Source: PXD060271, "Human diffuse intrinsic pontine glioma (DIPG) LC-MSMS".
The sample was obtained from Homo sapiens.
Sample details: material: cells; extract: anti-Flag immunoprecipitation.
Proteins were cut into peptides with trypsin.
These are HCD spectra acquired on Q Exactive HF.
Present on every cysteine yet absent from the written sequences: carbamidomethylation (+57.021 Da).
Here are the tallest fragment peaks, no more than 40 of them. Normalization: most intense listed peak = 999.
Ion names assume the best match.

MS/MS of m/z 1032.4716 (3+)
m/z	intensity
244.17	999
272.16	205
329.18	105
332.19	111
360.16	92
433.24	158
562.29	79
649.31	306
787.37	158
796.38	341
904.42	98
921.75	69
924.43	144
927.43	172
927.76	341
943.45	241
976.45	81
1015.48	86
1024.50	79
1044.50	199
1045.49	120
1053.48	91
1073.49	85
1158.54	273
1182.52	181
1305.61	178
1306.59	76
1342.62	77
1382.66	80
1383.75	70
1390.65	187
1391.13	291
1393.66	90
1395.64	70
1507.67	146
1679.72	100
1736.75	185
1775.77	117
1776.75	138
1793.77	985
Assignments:
y7	787.37
y8	924.43
y9	1053.48
y10	1182.52
y12	1395.64
y16^2+	904.42
y18^2+	976.45
y20^2+	1073.49
y25^2+	1390.65
y25^3+	927.43
b24-18^2+	1306.59
y25^3+ M+1	927.76
Peptide: DSLPFDFQGHSGPPFANVEEHSFSYGAR
Est. probability: 90%
Monoisotopic mass: 3094.3846 Da
Mass error: +2.7 ppm
Share of listed intensity explained: 22%
Bonds covered: 9 of 27
Protein: RNA-binding protein 6 (RBM6, P78332)
Residues: 51-78
Taxon: Homo sapiens
Precursor neutral mass: 3094.393 Da
Stretches of unproven order: D1-L3, P4-Q8, G9-H10, S11-G12, P13-A16, N17-V18, S22-R28